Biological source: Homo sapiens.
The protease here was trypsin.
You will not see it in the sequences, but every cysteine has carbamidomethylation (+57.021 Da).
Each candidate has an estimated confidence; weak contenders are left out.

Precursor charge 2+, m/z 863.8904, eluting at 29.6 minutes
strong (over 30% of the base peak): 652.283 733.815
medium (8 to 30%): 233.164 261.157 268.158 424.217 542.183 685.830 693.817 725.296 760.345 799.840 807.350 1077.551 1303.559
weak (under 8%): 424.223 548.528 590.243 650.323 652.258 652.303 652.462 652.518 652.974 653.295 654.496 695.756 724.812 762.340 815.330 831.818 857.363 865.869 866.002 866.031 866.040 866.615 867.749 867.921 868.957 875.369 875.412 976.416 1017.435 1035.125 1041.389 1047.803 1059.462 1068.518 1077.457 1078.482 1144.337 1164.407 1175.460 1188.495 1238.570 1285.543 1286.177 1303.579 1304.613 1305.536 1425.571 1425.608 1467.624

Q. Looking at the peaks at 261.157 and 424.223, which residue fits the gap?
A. Gap: 163.066 | Match: tyrosine (Y) | Residue mass: 163.063

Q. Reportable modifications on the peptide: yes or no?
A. Yes - phosphorylation on Y10.

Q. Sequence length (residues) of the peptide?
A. 13 residues.

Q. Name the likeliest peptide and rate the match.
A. IFYPETTDVY[+79.9663]DRK
Confidence: 99%

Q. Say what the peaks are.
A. 233.164 is a2, 261.157 is b2, 424.223 is b3, 650.323 is b5, 652.283 is y10++, 724.812 is y11-H2O++, 725.296 is y11-NH3++, 733.815 is y11++, 760.345 is y5, 807.350 is y12++, 857.363 is y6-H2O, 875.369 is y6, 976.416 is y7, 1059.462 is y8-H2O, 1077.457 is y8, 1188.495 is y9-H2O, 1285.543 is y10-H2O, 1303.559 is y10

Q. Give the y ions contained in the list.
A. y5, y6, y7, y8, y10, y11 and y12.

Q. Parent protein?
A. Ras GTPase-activating-like protein IQGAP2 (IQGAP2, Q13576), residues 128 to 140.